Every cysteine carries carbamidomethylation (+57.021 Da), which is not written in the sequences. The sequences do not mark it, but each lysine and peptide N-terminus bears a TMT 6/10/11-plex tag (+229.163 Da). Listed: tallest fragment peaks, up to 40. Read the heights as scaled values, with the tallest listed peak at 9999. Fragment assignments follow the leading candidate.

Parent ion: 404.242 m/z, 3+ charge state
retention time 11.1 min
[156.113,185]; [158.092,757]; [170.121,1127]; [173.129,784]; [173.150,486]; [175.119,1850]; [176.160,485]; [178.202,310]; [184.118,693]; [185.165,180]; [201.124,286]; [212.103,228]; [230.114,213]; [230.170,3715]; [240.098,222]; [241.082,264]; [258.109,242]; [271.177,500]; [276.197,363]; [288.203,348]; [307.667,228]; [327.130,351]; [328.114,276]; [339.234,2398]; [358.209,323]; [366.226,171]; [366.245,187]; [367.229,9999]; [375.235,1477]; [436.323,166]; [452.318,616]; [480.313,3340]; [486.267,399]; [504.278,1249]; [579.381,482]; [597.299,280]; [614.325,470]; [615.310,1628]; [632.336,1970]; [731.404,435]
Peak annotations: 175.119 y1, 288.203 y2, 375.235 y3, 504.278 y4, 632.336 y5, 731.404 y6, 367.229 b1, 184.118 b1++, 480.313 b2, 579.381 b3, 158.092 y1-NH3, 271.177 y2-NH3, 358.209 y3-NH3, 486.267 y4-H2O, 614.325 y5-H2O, 615.310 y5-NH3, 307.667 y5-H2O++, 339.234 a1, 452.318 a2, 173.129 internal-SL-CO, 201.124 internal-SL, 230.114 internal-QE-CO, 240.098 internal-QE-H2O, 258.109 internal-QE, 230.170 intact tag
Best candidate: HLVQESLR
Confidence: near certain
Chemical formula: C50[13C]4H92N15[15N]O15
Theoretical neutral mass: 1209.7033 Da
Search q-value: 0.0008
Protein: Urocanate hydratase (Uroc1, Q8VC12)
Protein positions: 377-384
Taxon: Mus musculus
Measured neutral mass: 1209.704 Da
Order not fixed by the main ion series: none

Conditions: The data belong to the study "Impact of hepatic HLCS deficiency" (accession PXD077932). The origin of the sample is Mus musculus. The sample: run type: fraction series; material: liver; genotype: Hlcs floxed; time: 24 h fasted; tmt mix: eGFP-injected control and iCre-injected Hlcs liver knockout; fraction: 1. The enzyme used for digestion was trypsin. Acquisition details: instrument Orbitrap Fusion Lumos, fragmentation HCD.